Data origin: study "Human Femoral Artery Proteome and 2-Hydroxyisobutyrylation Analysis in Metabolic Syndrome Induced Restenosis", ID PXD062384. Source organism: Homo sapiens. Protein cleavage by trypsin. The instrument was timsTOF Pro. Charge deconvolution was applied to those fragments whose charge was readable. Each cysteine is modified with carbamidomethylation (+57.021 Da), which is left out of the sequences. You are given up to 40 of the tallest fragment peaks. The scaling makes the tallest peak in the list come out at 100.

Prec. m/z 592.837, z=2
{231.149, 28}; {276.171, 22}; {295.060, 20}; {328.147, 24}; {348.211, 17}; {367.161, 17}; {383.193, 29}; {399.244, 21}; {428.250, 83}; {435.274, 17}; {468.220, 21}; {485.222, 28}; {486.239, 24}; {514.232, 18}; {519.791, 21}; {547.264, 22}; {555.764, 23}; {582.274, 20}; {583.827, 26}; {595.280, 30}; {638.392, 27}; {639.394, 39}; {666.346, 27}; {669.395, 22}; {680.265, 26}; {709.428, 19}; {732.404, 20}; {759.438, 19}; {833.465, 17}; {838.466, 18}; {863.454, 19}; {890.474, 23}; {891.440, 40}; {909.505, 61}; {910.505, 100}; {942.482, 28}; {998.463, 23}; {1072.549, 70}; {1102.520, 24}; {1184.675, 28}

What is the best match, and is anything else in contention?
- FKAEAPLPSPK	high

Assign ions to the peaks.
b2 = 276.17, y4 = 428.25, b10 2+ = 519.79, precursor-H2O 2+ = 583.83, y6 = 638.39, y7 = 709.43, y8 = 838.47, y9 = 909.51, precursor = 1184.68

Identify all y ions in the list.
y4, y6, y7, y8 and y9.